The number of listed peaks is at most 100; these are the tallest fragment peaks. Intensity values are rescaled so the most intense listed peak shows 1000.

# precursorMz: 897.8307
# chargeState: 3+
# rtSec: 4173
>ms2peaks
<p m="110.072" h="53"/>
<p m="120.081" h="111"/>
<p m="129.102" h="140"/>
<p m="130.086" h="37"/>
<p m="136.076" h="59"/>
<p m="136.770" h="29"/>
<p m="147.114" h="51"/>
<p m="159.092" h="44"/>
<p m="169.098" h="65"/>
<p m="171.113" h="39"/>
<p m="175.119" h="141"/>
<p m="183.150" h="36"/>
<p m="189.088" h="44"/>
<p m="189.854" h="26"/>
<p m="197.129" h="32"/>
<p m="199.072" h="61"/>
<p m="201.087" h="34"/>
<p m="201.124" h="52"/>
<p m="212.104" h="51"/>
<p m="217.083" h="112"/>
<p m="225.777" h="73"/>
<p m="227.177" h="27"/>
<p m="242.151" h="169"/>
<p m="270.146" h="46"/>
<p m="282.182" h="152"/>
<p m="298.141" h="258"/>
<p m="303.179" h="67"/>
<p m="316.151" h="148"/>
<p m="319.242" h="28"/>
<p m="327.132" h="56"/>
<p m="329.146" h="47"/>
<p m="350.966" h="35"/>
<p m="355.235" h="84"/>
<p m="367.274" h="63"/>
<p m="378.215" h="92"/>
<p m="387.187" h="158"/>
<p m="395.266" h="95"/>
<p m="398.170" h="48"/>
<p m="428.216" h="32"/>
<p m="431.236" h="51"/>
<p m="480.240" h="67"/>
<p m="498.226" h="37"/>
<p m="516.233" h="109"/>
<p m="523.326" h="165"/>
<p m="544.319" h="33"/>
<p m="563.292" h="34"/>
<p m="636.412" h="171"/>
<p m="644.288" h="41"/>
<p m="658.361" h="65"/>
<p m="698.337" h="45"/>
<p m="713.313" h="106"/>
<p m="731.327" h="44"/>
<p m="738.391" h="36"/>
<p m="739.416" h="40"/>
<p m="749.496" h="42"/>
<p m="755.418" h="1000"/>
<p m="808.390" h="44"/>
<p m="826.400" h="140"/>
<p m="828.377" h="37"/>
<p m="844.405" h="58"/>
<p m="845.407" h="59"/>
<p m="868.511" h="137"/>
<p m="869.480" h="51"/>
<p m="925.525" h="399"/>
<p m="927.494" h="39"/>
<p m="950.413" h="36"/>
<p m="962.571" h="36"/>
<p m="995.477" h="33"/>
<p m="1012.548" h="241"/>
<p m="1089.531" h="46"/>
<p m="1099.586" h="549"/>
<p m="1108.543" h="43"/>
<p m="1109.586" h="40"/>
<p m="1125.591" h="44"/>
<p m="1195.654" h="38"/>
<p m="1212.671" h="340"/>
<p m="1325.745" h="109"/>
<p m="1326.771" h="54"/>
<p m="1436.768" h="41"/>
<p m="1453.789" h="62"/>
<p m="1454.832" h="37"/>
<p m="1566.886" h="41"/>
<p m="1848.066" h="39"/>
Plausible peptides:
#1 DTVAEQSIPALIQILSSGLPNLQQR (secure)
PTMs: none
Monoisotopic mass: 2690.4603 Da
Precursor error: +3.7 ppm
Matched intensity: 79%
Backbone bonds with an ion: 21 of 24
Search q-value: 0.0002
Peaks accounted for: y1 = 175.119, y2 = 303.179, y3 = 431.236, y4 = 544.319, y5 = 658.361, y6 = 755.418, y6++ = 378.215, y7 = 868.511, y8 = 925.525, y9 = 1012.548, y10 = 1099.586, y11 = 1212.671, y12 = 1325.745, y13 = 1453.789, y14 = 1566.886, y17 = 1848.066, b2 = 217.083, b3 = 316.151, b4 = 387.187, b5 = 516.233, b6 = 644.288, b7 = 731.327, b8 = 844.405, b11 = 1125.591, y6-NH3 = 738.391, y11-NH3 = 1195.654, y13-NH3 = 1436.768, b2-H2O = 199.072, b3-H2O = 298.141, b5-H2O = 498.226, b7-H2O = 713.313, b8-H2O = 826.400, b10-NH3 = 995.477, b11-NH3 = 1108.543, a2 = 189.088, internal PA = 169.098, internal VA = 171.113, internal AE = 201.087, internal TV = 201.124, internal PN = 212.104, internal LI = 227.177, internal IQ = 242.151, internal IPA = 282.182, internal AEQ = 329.146, internal LIQ = 355.235, internal IPAL = 395.266, internal VAEQ = 428.216, internal PALIQ = 523.326, internal PALIQI = 636.412, b8 M+1 = 845.407

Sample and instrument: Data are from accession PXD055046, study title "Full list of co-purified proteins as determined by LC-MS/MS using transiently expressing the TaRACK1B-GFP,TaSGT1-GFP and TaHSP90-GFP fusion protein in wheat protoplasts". Species of origin: Triticum aestivum. Protein digestion was performed with trypsin. The peptide ions were fragmented by HCD.